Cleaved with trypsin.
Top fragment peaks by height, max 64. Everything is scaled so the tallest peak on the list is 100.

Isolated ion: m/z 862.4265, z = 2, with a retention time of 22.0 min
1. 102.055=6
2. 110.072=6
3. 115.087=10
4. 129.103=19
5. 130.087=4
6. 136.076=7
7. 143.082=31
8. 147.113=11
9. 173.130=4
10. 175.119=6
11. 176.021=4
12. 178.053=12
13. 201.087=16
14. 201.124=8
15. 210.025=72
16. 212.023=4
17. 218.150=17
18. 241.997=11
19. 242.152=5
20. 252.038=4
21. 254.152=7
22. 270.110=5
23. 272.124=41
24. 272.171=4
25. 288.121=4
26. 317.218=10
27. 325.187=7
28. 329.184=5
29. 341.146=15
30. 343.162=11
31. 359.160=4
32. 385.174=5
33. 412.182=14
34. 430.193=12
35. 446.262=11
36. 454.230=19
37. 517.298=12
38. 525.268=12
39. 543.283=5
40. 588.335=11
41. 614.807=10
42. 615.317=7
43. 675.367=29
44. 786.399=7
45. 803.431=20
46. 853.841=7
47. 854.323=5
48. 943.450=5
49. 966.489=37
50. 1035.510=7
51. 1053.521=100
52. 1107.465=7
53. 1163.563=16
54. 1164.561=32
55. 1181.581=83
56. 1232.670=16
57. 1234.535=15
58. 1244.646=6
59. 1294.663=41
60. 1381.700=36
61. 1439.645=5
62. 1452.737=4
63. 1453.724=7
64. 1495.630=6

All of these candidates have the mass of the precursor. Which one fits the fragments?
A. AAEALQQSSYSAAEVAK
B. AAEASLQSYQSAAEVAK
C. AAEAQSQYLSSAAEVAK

AAEASLQSYQSAAEVAK, candidate B. Matched b and y ions: 12 for A, 19 for B and 12 for C.

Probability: 0.99
Interpreted peaks: 1053.521 y10, 1181.581 y11, 272.124 b3, 1294.663 y12, 966.489 y9, 1381.700 y13, 1164.561 y11-NH3, 143.082 b2, 675.367 y7, 803.431 y8, 129.103 y1-H2O, 218.150 y2, 1163.563 y11-H2O, 201.087 int. AE, 412.182 b5-H2O, 517.298 y5, 525.268 b6-H2O, 430.193 b5, 588.335 y6, 147.113 y1, 343.162 b4, 446.262 y4, 115.087 a2, 317.218 y3, 201.124 y2-NH3, 1035.510 y10-H2O, 136.076 imm. Y, 786.399 y8-NH3, 102.055 imm. E, 270.110 int. EAS-H2O, 543.283 b6, 329.184 int. SLQ, 242.152 int. LQ, 130.087 y1-NH3, 288.121 int. EAS, 1452.737 y14